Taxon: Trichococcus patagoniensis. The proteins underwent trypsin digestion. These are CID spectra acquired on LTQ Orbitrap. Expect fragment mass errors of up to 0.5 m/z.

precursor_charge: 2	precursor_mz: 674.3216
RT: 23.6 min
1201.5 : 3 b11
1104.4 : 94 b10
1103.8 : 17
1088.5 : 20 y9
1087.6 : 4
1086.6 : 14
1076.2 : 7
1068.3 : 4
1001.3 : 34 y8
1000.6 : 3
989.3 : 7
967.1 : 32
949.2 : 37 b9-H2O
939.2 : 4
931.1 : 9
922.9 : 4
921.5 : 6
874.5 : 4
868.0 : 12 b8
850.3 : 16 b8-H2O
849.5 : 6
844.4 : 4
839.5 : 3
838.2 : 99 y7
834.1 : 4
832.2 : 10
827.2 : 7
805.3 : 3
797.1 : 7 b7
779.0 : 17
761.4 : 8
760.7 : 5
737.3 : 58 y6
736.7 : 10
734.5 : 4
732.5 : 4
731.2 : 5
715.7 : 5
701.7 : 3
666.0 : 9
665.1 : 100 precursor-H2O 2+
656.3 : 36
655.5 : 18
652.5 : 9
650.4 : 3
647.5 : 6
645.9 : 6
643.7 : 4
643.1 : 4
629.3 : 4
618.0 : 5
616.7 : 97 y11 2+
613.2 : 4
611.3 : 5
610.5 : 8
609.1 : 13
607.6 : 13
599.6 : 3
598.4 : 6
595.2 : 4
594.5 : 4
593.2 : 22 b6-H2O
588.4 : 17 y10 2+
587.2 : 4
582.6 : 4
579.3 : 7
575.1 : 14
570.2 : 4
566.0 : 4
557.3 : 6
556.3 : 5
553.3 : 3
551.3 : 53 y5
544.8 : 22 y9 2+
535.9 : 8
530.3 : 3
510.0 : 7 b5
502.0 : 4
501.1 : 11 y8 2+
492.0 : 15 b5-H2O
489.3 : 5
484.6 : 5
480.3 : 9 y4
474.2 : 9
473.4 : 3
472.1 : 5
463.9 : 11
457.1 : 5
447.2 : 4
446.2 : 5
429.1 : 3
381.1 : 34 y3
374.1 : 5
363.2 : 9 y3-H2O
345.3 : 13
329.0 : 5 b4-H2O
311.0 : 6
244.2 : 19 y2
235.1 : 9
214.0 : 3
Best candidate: DGSSYTWAVHPK - confident, 99%
Formula: C61H86N16O19
Calculated monoisotopic mass: 1346.6255 Da
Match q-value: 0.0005
Source protein: Formate acetyltransferase (C8U37_10680, A0A2T5IM95)
Residues: 662-673
Order not shown by the fragments: none